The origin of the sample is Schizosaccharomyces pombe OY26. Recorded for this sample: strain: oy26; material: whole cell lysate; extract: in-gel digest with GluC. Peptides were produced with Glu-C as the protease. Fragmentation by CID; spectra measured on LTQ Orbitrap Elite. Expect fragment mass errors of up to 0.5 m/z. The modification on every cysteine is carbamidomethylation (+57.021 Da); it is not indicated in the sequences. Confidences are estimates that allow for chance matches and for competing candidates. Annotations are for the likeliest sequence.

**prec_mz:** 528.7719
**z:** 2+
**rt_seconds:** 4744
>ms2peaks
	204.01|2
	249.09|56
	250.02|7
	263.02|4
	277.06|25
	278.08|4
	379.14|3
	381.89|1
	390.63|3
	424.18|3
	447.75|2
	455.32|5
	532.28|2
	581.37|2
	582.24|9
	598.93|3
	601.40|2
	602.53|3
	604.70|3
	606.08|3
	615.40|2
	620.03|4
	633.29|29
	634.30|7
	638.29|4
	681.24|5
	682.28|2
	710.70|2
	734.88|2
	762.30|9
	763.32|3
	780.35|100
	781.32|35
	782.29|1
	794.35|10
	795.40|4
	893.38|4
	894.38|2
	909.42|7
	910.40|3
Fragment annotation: y2 +DE (263.02), y4 +RI (532.28), y5 +T (633.29), y6 +F (780.35), y6^2 (390.63), y7 +L (893.38), b2 +YL (277.06), b3 +F (424.18), b5 +TR (681.24), b6 +I (794.35), b7 +D (909.42), y6-H2O (762.30), a2 (249.09), y5 isotope (634.30), b5 isotope (682.28), y6 isotope (781.32), b6 isotope (795.40), y7 isotope (894.38), b7 isotope (910.40)
Possible peptides:
  YLFTRIDE (99%)
Modifications: none
Calculated mass: 1055.5288 Da
Precursor mass error: +0.5 ppm
Intensity explained: 82%
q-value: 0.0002
Source protein: Probable methionine--tRNA ligase, cytoplasmic (rar1, Q9UUF2)
Residues: 759-766
Taxon: Schizosaccharomyces pombe
Neutral mass: 1055.529 Da
Residues the ladder does not order: none